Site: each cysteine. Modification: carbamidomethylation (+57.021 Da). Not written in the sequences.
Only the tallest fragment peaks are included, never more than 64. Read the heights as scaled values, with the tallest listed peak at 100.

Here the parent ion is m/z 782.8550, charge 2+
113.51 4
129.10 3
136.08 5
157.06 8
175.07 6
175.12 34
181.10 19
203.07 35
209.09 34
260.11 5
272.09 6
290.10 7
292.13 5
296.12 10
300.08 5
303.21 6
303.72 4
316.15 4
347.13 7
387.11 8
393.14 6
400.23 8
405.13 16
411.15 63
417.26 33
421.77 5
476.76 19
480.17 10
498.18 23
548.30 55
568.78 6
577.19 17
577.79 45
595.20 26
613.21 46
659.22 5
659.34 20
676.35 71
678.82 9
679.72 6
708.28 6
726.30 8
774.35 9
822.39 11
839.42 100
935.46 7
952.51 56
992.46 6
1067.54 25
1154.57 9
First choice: [Gln->pyro-Glu]-QPSDSDLYQMNKR (high, 99%)
Theoretical neutral mass: 1563.6988 Da
Error: -2.1 ppm
Bonds covered: 11 of 12
Species: Homo sapiens
Identified fragments:
113.51 4 ?
129.10 3 ?
136.08 5 Y immonium
157.06 8 ?
175.07 6 internal SD-CO
175.12 34 y1
181.10 19 a2
203.07 35 internal SD
209.09 34 b2
260.11 5 internal QM
272.09 6 internal SDS-H2O
290.10 7 internal SDS
292.13 5 internal YQ
296.12 10 b3
300.08 5 ?
303.21 6 y2
303.72 4 ?
316.15 4 ?
347.13 7 ?
387.11 8 ?
393.14 6 b4-H2O
400.23 8 y3-NH3
405.13 16 ?
411.15 63 b4
417.26 33 y3
421.77 5 ?
476.76 19 y7(2+)
480.17 10 b5-H2O
498.18 23 b5
548.30 55 y4
568.78 6 y9-H2O(2+)
577.19 17 ?
577.79 45 y9(2+)
595.20 26 b6-H2O
613.21 46 b6
659.22 5 ?
659.34 20 y5-NH3
676.35 71 y5
678.82 9 y11(2+)
679.72 6 ?
708.28 6 b7-H2O
726.30 8 b7
774.35 9 precursor-NH3(2+)
822.39 11 y6-NH3
839.42 100 y6
935.46 7 y7-NH3
952.51 56 y7
992.46 6 ?
1067.54 25 y8
1154.57 9 y9

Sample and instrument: Taxonomy: Homo sapiens. For these spectra the fragmentation method was HCD.